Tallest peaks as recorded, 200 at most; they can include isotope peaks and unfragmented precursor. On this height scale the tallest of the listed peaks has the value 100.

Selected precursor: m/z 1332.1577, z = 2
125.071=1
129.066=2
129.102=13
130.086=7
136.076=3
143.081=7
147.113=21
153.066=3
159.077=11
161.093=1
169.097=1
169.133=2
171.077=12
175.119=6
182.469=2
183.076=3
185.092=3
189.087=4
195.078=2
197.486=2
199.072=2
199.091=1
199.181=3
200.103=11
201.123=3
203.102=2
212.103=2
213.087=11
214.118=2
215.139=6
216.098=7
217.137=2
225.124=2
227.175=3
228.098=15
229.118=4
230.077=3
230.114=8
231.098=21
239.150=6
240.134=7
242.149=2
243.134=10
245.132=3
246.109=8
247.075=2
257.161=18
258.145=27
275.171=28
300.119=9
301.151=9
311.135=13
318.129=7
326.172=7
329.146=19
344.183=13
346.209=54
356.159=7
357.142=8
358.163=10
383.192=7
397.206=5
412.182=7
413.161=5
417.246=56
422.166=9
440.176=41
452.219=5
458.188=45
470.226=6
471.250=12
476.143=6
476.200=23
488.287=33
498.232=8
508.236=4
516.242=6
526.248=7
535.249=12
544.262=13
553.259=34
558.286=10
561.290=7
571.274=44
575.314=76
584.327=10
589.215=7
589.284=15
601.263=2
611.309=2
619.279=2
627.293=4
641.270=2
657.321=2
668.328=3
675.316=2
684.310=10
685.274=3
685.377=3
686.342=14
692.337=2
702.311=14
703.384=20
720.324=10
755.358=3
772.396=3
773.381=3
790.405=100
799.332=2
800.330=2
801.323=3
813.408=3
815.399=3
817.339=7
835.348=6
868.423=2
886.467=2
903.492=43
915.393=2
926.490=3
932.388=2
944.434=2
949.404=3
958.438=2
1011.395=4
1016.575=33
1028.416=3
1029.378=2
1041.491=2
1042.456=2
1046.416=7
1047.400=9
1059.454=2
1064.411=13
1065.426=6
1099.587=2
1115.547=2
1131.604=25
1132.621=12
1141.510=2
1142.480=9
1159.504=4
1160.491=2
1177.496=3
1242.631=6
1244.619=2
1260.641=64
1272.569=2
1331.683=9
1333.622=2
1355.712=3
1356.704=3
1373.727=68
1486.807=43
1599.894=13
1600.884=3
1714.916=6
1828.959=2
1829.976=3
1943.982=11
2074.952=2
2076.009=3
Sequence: TGSTELMDNDLLLEDLLSQSAAAQK
Match probability: 99%
Mods: none | Monoisotopic mass: 2662.3007 Da | Share of listed intensity explained: 75% | Cleavages seen: 21 of 24 | Protein's organism: Spodoptera frugiperda | Neutral mass: 2662.301 Da | Order not fixed by the main ion series: T1-G2, T4-E5, S18-Q19
Fragment annotation: y1 at 147.113; y2 at 275.171; y3 at 346.209; y4 at 417.246; y5 at 488.287; y6 at 575.314; y8 at 790.405; y9 at 903.492; y10 at 1016.575; y11 at 1131.604; y12 at 1260.641; y13 at 1373.727; y14 at 1486.807; y15 at 1599.894; y16 at 1714.916; y17 at 1828.959; y18 at 1943.982; b2 at 159.077; b3 at 246.109; b5 at 476.200; b6 at 589.284; b7 at 720.324; b8 at 835.348; b9 at 949.404; b10 at 1064.411; b11 at 1177.496; y1-18 at 129.102; y1-17 at 130.086; y2-18 at 257.161; y2-17 at 258.145; y5-17 at 471.250; y6-17 at 558.286; y7-17 at 686.342; y8-18 at 772.396; y8-17 at 773.381; y9-17 at 886.467; y12-18 at 1242.631; y13-18 at 1355.712; y13-17 at 1356.704; y23-17^2 at 1244.619; b3-18 at 228.098; b4-18 at 329.146; b5-18 at 458.188; b6-18 at 571.274; b7-18 at 702.311; b8-18 at 817.339; b10-18 at 1046.416; b10-17 at 1047.400; b11-18 at 1159.504; b11-17 at 1160.491; b12-18 at 1272.569; a6 at 561.290; int(AA) at 143.081; int(ST-28) at 161.093; int(ST-18) at 171.077; int(ST) at 189.087; int(LL-28) at 199.181; int(AQ) at 200.103; int(LS) at 201.123; int(TE-28) at 203.102; int(SAA-18) at 212.103; int(TE-18) at 213.087; int(AAA) at 214.118; int(EL-28) at 215.139; int(SQ) at 216.098; int(LM-28) at 217.137; int(EL-18) at 225.124; int(LL) at 227.175; int(DL) at 229.118; int(DN) at 230.077; int(SAA) at 230.114; int(TE) at 231.098; int(EL) at 243.134; int(LM) at 245.132; int(MD) at 247.075; int(STE-18) at 300.119; int(SAAA) at 301.151; int(STE) at 318.129; int(TEL-18) at 326.172; int(TEL) at 344.183; int(LED) at 358.163; int(MDND) at 476.143; y15+i at 1600.884; y17+i at 1829.976

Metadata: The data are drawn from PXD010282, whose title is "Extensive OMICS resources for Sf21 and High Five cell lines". The study's record names Spodoptera frugiperda and Trichoplusia ni. The proteins underwent trypsin digestion. Fragment m/z values are singly charged equivalents where a charge could be assigned, and as recorded otherwise.